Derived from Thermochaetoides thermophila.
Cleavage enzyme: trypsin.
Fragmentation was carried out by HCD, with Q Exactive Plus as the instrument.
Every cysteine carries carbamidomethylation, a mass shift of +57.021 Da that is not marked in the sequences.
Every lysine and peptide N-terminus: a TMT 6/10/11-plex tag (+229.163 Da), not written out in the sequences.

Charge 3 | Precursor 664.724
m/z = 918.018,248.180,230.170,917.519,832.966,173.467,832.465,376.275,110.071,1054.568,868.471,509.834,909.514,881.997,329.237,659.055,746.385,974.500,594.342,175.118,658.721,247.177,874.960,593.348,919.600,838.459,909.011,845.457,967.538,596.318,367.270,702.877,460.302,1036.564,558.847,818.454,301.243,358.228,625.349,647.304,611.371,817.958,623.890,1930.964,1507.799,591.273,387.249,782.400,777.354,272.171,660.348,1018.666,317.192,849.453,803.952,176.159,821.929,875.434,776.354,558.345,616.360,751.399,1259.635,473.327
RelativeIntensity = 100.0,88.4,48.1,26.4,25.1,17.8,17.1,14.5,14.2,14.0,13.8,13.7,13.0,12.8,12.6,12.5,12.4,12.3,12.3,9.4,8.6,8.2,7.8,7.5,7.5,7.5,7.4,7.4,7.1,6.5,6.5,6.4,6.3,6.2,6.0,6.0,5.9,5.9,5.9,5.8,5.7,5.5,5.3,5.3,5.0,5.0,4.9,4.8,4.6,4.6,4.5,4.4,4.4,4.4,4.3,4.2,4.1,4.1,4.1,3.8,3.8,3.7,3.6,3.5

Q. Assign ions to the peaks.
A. 230.170 = intact tag, 301.243 = a1, 329.237 = b1, 367.270 = y2++, 376.275 = y1, 460.302 = y4++, 509.834 = y5++, 623.890 = y7++, 658.721 = precursor-H2O+++, 659.055 = precursor-NH3+++, 746.385 = b6, 803.952 = y11++, 832.465 = y12++, 832.966 = y12++ isotope, 845.457 = b7, 919.600 = y4, 974.500 = b8, 1018.666 = y5, 1259.635 = b11

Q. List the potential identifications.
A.
1. VGGSSEVEVGEKK: 0.99

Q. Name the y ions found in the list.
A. y1, y2, y4, y5, y7, y11 and y12.

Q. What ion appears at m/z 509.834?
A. Ion: y5++. m/z: 509.834. Corresponds to the last 5 residues (VGEKK), charge 2+.